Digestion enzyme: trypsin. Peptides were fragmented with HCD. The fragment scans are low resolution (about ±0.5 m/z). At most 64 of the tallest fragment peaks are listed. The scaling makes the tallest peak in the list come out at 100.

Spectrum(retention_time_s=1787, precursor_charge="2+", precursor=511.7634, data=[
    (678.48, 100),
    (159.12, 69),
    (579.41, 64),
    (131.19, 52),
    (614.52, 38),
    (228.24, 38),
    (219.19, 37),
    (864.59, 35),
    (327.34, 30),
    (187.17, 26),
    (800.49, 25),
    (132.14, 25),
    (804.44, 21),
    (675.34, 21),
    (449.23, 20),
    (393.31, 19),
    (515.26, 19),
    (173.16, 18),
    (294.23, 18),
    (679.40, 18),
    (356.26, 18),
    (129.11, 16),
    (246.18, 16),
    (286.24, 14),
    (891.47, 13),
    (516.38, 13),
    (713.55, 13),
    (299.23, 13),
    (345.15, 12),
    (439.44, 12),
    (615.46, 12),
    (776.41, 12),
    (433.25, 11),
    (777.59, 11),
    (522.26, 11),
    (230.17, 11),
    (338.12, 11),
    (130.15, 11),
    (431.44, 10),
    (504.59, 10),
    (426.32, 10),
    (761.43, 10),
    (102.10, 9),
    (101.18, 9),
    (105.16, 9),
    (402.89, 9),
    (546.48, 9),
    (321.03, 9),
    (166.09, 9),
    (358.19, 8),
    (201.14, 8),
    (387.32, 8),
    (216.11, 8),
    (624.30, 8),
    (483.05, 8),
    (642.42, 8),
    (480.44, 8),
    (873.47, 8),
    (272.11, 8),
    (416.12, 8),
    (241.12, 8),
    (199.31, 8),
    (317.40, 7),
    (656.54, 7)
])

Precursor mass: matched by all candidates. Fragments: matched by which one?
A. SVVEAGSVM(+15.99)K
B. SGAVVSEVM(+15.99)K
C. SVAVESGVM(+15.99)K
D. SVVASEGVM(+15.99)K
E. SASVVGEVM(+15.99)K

Best fit: E

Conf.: firm, 99%
Labelled peaks:
678.48: y6
159.12: b2
579.41: y5
131.19: a2
228.24: b3-H2O
864.59: y8
327.34: b4-H2O
393.31: y3
294.23: y2
679.40: y6 13C
129.11: y1-H2O
246.18: b3
345.15: b4
522.26: y4
426.32: b5-H2O
317.40: a4